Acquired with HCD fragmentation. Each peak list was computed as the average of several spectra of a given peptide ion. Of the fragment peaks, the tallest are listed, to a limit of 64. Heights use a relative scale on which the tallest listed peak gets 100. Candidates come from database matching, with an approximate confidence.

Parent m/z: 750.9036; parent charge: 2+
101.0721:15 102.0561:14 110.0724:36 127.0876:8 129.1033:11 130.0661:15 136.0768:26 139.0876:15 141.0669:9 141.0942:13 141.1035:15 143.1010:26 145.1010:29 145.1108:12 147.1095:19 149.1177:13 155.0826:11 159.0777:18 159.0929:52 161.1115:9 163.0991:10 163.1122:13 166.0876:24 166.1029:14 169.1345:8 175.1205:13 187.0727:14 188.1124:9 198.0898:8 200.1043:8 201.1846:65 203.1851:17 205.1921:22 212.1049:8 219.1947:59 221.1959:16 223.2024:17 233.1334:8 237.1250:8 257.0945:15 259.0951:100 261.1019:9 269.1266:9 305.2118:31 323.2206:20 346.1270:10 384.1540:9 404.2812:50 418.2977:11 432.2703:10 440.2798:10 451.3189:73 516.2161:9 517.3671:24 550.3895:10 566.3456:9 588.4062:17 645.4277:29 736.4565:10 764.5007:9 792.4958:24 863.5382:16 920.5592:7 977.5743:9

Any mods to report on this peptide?
Yes, it has an iTRAQ 8-plex tag on the N-terminus.

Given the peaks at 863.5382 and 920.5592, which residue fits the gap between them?
They sit 57.0210 apart, and that matches glycine (G) (residue mass 57.0215).

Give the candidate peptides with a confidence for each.
[iTRAQ8plex]-VIAGFAGGTADAF
Conf.: 0.99

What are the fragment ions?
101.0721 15 n/a
102.0561 14 n/a
110.0724 36 n/a
127.0876 8 n/a
129.1033 11 n/a
130.0661 15 n/a
136.0768 26 n/a
139.0876 15 n/a
141.0669 9 n/a
141.0942 13 n/a
141.1035 15 n/a
143.1010 26 n/a
145.1010 29 n/a
145.1108 12 n/a
147.1095 19 n/a
149.1177 13 n/a
155.0826 11 n/a
159.0777 18 n/a
159.0929 52 n/a
161.1115 9 n/a
163.0991 10 n/a
163.1122 13 n/a
166.0876 24 y1
166.1029 14 n/a
169.1345 8 n/a
175.1205 13 n/a
187.0727 14 n/a
188.1124 9 n/a
198.0898 8 n/a
200.1043 8 n/a
201.1846 65 n/a
203.1851 17 n/a
205.1921 22 n/a
212.1049 8 n/a
219.1947 59 n/a
221.1959 16 n/a
223.2024 17 n/a
233.1334 8 n/a
237.1250 8 y2
257.0945 15 n/a
259.0951 100 n/a
261.1019 9 n/a
269.1266 9 n/a
305.2118 31 cleaved tag
323.2206 20 n/a
346.1270 10 n/a
384.1540 9 n/a
404.2812 50 b1
418.2977 11 n/a
432.2703 10 n/a
440.2798 10 n/a
451.3189 73 n/a
516.2161 9 n/a
517.3671 24 b2
550.3895 10 n/a
566.3456 9 n/a
588.4062 17 b3
645.4277 29 b4
736.4565 10 n/a
764.5007 9 a5
792.4958 24 b5
863.5382 16 b6
920.5592 7 b7
977.5743 9 b8

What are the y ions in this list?
y1 and y2.

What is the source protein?
ATP-dependent protease subunit HslV (hslV, P0A7B8), residues 43 to 55.

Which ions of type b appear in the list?
b1, b2, b3, b4, b5, b6, b7 and b8.